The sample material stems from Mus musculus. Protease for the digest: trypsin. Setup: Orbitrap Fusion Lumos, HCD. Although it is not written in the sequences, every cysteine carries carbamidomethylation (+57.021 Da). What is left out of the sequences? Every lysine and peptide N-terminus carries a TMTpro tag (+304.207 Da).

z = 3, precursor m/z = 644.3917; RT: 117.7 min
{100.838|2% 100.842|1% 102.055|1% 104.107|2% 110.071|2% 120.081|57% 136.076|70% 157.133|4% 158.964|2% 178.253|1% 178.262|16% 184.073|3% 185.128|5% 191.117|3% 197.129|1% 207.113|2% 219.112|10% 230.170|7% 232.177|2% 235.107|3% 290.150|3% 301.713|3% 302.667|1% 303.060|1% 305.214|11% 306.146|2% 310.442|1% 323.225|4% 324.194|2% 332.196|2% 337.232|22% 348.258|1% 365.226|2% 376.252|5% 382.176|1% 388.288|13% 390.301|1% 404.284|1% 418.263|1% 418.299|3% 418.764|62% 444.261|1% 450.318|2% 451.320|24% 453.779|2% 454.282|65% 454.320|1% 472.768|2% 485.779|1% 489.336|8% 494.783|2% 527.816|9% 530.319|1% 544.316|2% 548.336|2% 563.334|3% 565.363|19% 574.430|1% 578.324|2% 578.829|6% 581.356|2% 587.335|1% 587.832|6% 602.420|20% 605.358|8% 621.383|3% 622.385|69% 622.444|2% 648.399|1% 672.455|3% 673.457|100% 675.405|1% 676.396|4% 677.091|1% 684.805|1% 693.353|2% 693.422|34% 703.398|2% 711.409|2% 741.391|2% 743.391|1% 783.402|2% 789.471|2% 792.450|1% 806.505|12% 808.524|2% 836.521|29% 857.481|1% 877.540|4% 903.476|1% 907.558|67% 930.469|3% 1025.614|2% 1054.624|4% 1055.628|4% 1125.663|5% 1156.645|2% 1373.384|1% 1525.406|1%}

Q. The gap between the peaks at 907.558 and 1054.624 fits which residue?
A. The interval measures 147.066 and matches phenylalanine (F), residue mass 147.068.

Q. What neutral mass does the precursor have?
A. 1930.153 Da, i.e. (m/z − 1.00728) × 3.

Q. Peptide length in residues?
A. 13 residues.

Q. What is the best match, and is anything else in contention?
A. ALLAYAFALAGNK (prob. 99%)

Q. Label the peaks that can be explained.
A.
m/z 673.457: b_4+
m/z 136.076: Imm-Y
m/z 622.385: y_3+
m/z 907.558: b_6+
m/z 120.081: Imm-F
m/z 693.422: y_4+
m/z 836.521: b_5+
m/z 451.320: y_1+
m/z 602.420: b_3+
m/z 565.363: y_2+
m/z 806.505: y_5+
m/z 305.214: tag ion
m/z 219.112: internal AF
m/z 605.358: y_3-NH3+
m/z 489.336: b_2+
m/z 1125.663: b_8+
m/z 376.252: b_1+
m/z 185.128: internal LA
m/z 1055.628: b_7+ isotope
m/z 877.540: y_6+
m/z 676.396: y_4-NH3+
m/z 157.133: internal LA-CO
m/z 1054.624: b_7+
m/z 191.117: internal AF-CO
m/z 290.150: internal AFA
m/z 235.107: internal AY
m/z 306.146: internal AYA
m/z 207.113: internal AY-CO
m/z 808.524: a_5+
m/z 332.196: internal FAL
m/z 348.258: a_1+
m/z 382.176: internal YAF
m/z 574.430: a_3+

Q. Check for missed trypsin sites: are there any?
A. Missed cleavages: none.

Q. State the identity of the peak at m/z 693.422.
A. m/z 693.422 represents y_4+, namely the last 4 residues (AGNK), charge 1+.

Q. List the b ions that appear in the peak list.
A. b1, b2, b3, b4, b5, b6, b7 and b8.

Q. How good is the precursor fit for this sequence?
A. A theoretical m/z of 644.3918 puts the error at -0.2 ppm.